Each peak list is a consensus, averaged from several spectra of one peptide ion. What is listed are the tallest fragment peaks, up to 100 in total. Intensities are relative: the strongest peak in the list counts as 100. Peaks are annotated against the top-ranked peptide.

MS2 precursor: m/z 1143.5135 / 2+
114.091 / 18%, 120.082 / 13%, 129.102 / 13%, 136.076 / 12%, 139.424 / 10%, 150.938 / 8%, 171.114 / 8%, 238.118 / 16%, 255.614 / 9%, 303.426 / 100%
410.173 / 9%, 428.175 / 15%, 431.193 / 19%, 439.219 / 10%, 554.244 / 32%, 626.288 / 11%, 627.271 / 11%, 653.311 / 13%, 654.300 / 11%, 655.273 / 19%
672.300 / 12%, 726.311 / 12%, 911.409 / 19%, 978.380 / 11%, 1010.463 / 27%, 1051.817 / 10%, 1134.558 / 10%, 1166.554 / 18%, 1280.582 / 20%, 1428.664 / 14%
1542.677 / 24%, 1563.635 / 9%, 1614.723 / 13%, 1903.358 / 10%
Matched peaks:
439.219,y3
554.244,y4
653.311,y5
911.409,y7
1010.463,y8
1166.554,y10
1280.582,y11
1542.677,y13
129.102,y1-H2O
655.273,b6-H2O
726.311,b7-H2O
431.193,internal PFAD
120.082,immonium F
136.076,immonium Y
Possible sequences:
- [Carbamyl]-VNDGPFADFNGVVEEVDYEK: probable, 90%
Modified residues: carbamylation on the N-terminus
Matched intensity: 44%
Bonds covered: 8 of 19
From protein: Transcription termination/antitermination protein NusG (nusG, P0AFG0)
Position in protein: 136-155
Taxon: Escherichia coli

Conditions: Taxon: Escherichia coli. Fragmentation was carried out by HCD.